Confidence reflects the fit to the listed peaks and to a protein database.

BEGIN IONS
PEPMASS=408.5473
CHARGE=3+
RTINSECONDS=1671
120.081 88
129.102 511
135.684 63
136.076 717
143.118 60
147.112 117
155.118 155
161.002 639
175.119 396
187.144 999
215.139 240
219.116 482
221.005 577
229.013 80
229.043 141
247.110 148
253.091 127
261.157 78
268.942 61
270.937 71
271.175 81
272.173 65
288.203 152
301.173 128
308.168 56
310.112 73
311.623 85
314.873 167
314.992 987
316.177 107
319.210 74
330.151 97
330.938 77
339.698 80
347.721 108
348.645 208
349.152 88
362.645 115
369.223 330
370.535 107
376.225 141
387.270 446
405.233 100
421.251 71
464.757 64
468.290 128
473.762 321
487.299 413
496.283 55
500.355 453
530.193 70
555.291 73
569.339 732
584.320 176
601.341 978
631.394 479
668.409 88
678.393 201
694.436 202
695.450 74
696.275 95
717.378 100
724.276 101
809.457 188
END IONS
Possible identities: {"GGYHDGHLVIR": 0.99}
Mods: none
Molecular formula: C54H82N18O15
Calculated mass: 1222.6207 Da
Share of listed intensity explained: 27%
Bond coverage: 9 of 10
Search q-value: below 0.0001
Protein: E3 ubiquitin-protein ligase HECW1 (HECW1, Q76N89)
Residues: 1503-1513
Observed mass: 1222.620 Da
Labelled peaks:
ion	m/z
y1 +R	175.119
y2 +I	288.203
y3 +V	387.270
y4 +L	500.355
y5^2+ +H	319.210
y6 +G	694.436
y6^2+	347.721
y7 +D	809.457
y7^2+	405.233
y8^2+ +H	473.762
y8^3+	316.177
y9^2+ +Y	555.291
y9^3+	370.535
b5	530.193
b7 +GH	724.276
b7^2+	362.645
y2-NH3	271.175
y8-H2O^2+	464.757
internal HDG	310.112
imm. Y	136.076
Probable co-eluting peptide: M(ox)VTVPPR, 2+, precursor 408.23. Ions: b2 247.110, y2 272.173, y3 369.223, y4 468.290, y5 569.339, y6 668.409

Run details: The sample derives from Homo sapiens. Conditions of this sample: material: frontal cortex; clinical group: Alzheimer's disease. The peptides result from digestion with trypsin. The peptide ions were fragmented by HCD; the mass spectrometer was Orbitrap Eclipse.